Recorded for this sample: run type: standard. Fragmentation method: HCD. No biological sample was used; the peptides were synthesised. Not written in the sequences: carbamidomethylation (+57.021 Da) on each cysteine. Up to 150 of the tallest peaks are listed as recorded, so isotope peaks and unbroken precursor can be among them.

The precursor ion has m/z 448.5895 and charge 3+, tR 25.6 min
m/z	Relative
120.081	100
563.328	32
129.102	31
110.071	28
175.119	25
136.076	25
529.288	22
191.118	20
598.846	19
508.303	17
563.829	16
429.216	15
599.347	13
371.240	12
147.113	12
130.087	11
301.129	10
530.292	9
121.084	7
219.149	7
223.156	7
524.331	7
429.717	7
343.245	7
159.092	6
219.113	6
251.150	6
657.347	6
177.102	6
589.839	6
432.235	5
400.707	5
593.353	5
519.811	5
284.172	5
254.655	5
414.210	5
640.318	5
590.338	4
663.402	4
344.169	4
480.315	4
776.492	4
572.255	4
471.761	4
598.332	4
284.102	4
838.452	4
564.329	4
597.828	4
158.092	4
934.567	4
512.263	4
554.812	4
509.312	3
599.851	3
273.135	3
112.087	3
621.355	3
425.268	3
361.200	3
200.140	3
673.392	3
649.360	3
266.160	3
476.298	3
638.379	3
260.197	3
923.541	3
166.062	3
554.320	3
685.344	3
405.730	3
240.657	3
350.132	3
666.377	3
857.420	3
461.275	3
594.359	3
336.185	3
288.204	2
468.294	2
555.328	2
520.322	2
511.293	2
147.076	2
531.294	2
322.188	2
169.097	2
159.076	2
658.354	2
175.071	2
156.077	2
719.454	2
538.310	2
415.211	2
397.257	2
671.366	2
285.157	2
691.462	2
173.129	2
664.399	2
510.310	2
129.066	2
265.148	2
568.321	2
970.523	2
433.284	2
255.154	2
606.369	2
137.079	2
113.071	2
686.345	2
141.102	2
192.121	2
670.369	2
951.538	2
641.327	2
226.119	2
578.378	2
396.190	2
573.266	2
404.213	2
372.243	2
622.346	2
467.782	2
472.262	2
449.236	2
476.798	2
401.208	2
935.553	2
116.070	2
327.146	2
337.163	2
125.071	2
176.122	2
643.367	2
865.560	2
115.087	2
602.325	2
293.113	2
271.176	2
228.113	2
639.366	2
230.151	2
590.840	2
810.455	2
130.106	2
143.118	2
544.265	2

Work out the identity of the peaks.
110.071 → Imm-H
112.087 → Imm-R-NH3
120.081 → Imm-F
121.084 → Imm-F isotope
147.076 → int(SS-CO)
158.092 → y1-NH3
159.076 → int(AS)
175.071 → int(SS)
175.119 → y1
176.122 → y1 isotope
191.118 → a2
192.121 → a2 isotope
219.113 → b2
223.156 → int(HI-CO)
251.150 → int(HI)
271.176 → y2-NH3
288.204 → y2
371.240 → int(TLR)
372.243 → int(TLR) isotope
397.257 → y6++
425.268 → y3
467.782 → y8-NH3++
476.298 → y8++
476.798 → y8++ isotope
511.293 → y9-NH3++
519.811 → y9++
524.331 → y4
554.320 → y10-H2O++
554.812 → y10-NH3++
563.328 → y10++
563.829 → y10++ isotope
564.329 → y10++ 2nd isotope
589.839 → y11-H2O++
590.338 → y11-H2O++ isotope
590.840 → y11-H2O++ 2nd isotope
598.846 → y11++
599.347 → y11++ isotope
599.851 → y11++ 2nd isotope
663.402 → y5-NH3
664.399 → y5-NH3 isotope
776.492 → y6-NH3
934.567 → y8-NH3

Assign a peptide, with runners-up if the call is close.
1. FASSGTLRVHIR (almost certain)

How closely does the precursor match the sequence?
Compared with the calculated m/z (448.5896), the error amounts to -0.2 ppm.